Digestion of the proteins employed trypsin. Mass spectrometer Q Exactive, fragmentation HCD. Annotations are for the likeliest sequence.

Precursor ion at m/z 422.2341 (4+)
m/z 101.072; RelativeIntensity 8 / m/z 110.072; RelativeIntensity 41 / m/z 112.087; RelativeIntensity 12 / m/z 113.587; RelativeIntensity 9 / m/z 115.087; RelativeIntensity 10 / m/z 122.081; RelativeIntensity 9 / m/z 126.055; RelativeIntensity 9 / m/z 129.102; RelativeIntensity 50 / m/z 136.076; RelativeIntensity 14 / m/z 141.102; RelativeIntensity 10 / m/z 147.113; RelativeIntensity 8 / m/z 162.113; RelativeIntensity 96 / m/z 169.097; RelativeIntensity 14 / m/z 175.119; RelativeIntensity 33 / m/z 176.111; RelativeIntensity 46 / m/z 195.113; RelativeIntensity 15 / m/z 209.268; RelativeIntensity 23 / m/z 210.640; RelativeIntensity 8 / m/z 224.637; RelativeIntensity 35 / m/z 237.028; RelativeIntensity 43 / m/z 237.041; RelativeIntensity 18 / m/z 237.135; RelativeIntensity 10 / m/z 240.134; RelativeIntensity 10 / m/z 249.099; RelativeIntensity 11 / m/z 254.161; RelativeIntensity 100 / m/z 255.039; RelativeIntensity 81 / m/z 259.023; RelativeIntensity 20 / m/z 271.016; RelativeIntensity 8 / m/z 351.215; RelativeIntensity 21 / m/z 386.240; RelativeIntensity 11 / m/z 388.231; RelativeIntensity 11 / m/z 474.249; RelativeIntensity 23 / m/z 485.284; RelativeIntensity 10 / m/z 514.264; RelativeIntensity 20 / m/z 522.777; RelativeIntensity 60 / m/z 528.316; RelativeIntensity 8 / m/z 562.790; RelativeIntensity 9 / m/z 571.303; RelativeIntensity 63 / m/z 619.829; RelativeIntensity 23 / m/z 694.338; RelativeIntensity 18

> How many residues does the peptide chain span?
The peptide has 16 residues.

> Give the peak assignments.
175.119 y(1) +R, 694.338 y(7), 474.249 y(9)^2 +PR, 522.777 y(10)^2 +P, 571.303 y(11)^2 +P, 619.829 y(12)^2 +P, 254.161 b(2) +RP, 351.215 b(3) +P, 176.111 b(3)^2, 224.637 b(4)^2 +P, 514.264 y(10)-17^2, 562.790 y(11)-17^2, 237.135 b(2)-17, 195.113 int PP, 110.072 imm H, 112.087 imm R-17

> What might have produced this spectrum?
1) RPPPPPPPRPGGNHGR | 0.99

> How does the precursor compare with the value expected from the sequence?
m/z (calc) = 422.2328; error = +3.0 ppm.

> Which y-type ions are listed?
y1, y7, y9, y10, y11 and y12.

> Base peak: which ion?
m/z 254.161 is labelled b(2), which refers to the first 2 residues (RP), charge 1+.